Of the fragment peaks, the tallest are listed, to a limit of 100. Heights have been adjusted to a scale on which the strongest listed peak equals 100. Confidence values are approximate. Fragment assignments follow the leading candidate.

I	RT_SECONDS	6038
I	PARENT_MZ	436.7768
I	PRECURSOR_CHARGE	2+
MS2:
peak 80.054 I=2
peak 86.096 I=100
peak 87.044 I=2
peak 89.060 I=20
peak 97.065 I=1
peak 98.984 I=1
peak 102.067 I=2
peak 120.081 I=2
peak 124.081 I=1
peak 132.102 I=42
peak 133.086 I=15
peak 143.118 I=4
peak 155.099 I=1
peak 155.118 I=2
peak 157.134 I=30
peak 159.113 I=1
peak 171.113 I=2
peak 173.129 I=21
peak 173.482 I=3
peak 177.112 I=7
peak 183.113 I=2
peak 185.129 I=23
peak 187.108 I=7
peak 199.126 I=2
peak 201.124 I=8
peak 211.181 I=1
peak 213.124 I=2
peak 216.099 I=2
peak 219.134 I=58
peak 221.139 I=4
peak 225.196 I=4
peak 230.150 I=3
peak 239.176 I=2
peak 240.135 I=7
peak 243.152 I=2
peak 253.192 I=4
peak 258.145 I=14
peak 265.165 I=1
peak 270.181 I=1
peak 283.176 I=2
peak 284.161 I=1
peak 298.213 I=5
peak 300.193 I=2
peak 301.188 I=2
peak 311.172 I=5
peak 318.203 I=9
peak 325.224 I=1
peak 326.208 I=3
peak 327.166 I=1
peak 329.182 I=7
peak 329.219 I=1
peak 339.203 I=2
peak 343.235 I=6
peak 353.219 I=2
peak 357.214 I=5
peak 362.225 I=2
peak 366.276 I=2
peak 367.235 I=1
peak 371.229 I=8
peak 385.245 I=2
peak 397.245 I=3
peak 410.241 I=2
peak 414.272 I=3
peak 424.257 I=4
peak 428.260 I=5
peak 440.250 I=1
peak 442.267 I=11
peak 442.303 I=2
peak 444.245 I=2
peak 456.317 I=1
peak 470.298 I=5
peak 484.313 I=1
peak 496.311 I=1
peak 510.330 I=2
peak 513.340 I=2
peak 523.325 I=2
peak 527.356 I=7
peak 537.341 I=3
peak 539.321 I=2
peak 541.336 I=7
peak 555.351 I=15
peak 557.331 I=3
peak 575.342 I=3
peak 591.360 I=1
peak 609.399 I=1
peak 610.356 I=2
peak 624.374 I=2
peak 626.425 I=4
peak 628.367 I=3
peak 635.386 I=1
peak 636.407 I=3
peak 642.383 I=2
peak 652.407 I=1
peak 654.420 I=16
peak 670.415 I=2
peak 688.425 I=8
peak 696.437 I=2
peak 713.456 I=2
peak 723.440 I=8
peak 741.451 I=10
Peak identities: {"132.102": "y1+", "219.134": "y2+", "318.203": "y3+", "575.342": "y6+", "688.425": "y7+", "185.129": "b2+", "298.213": "b3+", "385.245": "b4+", "442.267": "b5+", "555.351": "b6+", "654.420": "b7+", "741.451": "b8+", "201.124": "y2-H2O+", "300.193": "y3-H2O+", "470.298": "y5-H2O+", "557.331": "y6-H2O+", "670.415": "y7-H2O+", "367.235": "b4-H2O+", "424.257": "b5-H2O+", "537.341": "b6-H2O+", "636.407": "b7-H2O+", "723.440": "b8-H2O+", "157.134": "a2+", "414.272": "a5+", "527.356": "a6+", "626.425": "a7+", "713.456": "a8+", "428.260": "p-NH3++", "143.118": "int GI-CO", "159.113": "int VS-CO", "171.113": "int GI", "187.108": "int VS", "240.135": "int LSG-H2O", "258.145": "int LSG", "270.181": "int GIV", "357.214": "int SGIV", "371.229": "int LLSG", "86.096": "imm L/I"}
Plausible peptides:
- ALLSGIVSI, 0.99
Formula: C40H73N9O12 | Mass error: +1.3 ppm | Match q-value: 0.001 | From protein: Metaxin-1 (MTX1, Q13505) | Protein positions: 435-443 | Order taken from the database: A1-L2

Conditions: Derived from Homo sapiens. The sample: run type: fraction series; strain: SK-N-MC expressing HLA-A*02:01; material: cells; health: Ewing sarcoma; treatment: interferon gamma; dose: 100 IU/mL; time: 24 h; extract: HLA class I peptides (bb7.2 immunoprecipitation); fraction: 4. Peptides analyzed as is, no protease digest. Instrument: Orbitrap Fusion (fragmentation by HCD).